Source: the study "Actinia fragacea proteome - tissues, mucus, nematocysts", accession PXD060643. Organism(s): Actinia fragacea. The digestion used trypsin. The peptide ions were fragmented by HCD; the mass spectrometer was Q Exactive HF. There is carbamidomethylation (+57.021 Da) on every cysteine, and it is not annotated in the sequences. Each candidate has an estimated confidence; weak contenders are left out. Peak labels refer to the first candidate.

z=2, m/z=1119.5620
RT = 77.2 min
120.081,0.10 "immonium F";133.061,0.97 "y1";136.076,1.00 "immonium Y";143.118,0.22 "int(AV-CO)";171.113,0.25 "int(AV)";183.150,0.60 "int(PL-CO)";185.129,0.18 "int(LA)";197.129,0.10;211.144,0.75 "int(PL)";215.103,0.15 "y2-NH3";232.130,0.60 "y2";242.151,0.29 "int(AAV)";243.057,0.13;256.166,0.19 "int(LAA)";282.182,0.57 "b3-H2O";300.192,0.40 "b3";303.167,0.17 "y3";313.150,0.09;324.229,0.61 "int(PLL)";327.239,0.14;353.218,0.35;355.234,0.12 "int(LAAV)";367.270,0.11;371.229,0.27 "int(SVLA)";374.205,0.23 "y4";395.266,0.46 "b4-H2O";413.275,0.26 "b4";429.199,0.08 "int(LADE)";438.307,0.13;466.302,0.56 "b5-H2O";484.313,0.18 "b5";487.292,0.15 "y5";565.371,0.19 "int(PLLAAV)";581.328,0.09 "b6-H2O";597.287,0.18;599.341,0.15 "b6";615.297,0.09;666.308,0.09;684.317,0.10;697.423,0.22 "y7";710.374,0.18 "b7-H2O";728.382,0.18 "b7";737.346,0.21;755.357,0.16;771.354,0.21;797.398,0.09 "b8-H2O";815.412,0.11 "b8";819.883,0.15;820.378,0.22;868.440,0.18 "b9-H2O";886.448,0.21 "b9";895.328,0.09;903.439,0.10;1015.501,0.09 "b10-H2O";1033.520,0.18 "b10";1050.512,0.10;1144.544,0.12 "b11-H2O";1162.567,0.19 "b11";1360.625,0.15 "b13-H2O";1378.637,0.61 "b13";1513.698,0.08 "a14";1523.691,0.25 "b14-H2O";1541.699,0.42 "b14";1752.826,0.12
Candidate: ISVLADESAFETDYPLLAAVN
Match probability: 99%
Intensity explained: 82%
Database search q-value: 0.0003
Neutral mass: 2237.109 Da
Peptide ends: one end was not made by the enzyme
Stretches of unproven order: I1-V3, T12-D13, P15-L16